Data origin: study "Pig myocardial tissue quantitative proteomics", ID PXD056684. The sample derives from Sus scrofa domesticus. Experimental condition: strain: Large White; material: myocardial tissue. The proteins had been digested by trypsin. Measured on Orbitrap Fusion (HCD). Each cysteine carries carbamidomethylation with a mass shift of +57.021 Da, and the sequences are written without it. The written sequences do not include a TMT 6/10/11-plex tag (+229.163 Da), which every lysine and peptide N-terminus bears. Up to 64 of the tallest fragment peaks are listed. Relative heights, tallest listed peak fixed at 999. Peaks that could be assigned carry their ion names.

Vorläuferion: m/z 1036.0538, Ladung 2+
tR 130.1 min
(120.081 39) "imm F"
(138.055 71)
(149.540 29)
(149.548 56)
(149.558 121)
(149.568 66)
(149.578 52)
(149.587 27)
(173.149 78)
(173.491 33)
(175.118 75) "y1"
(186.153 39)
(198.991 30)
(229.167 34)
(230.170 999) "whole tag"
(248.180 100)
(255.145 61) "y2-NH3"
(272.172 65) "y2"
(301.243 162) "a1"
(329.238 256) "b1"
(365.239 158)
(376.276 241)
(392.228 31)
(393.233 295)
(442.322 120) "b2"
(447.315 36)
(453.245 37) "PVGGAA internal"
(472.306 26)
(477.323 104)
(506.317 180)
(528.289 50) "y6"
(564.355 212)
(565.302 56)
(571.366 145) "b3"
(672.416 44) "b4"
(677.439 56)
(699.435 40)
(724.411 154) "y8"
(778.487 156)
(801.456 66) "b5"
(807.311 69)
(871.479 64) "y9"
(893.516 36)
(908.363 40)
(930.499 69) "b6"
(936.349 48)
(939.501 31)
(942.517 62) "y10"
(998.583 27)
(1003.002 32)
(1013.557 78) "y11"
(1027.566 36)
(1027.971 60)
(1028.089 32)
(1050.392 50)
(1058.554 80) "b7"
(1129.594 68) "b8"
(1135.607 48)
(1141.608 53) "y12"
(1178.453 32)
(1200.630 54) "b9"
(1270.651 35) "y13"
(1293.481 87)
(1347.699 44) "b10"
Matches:
  VLETEEQAAFPVGGAAPR 99%
Modified residues: only the fixed ones; Mass error: -0.9 ppm; Explained intensity: 49%; Cleavages seen: 13 of 17; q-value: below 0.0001; Order not shown by the fragments: P11-V12, G13-A16